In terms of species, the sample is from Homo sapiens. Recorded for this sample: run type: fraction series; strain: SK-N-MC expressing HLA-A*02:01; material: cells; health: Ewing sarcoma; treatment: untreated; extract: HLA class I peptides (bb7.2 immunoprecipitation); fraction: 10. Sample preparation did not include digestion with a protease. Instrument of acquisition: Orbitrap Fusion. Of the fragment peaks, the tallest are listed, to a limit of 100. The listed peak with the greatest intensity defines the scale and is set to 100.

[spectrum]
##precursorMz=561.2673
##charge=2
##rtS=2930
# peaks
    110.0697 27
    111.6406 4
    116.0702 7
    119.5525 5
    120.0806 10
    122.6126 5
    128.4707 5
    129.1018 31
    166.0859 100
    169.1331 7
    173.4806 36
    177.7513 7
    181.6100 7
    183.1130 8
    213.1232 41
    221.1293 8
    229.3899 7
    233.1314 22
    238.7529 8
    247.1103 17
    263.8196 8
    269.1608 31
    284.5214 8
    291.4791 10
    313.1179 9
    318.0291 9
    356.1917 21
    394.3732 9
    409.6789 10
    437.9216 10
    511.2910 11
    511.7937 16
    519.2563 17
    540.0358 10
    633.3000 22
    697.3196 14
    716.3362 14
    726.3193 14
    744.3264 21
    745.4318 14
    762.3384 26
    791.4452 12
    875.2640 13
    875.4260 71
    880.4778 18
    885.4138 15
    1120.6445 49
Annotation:
y2	269.1608
y3	356.1917
y4	519.2563
y5	633.3000
y6	762.3384
y7	875.4260
b2	247.1103
y6-H2O	744.3264
b2-CH4SO	183.1130
immonium H	110.0697
Ranked matches:
  VM(+15.99)LENYSHL [99%]
Modifications: oxidation on M2
Formula: C49H76N12O16S
Precursor mass error: -2.0 ppm
Bonds covered: 6 of 8
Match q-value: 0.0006
Observed mass: 1120.520 Da
Stretches of unproven order: V1-M2, H8-L9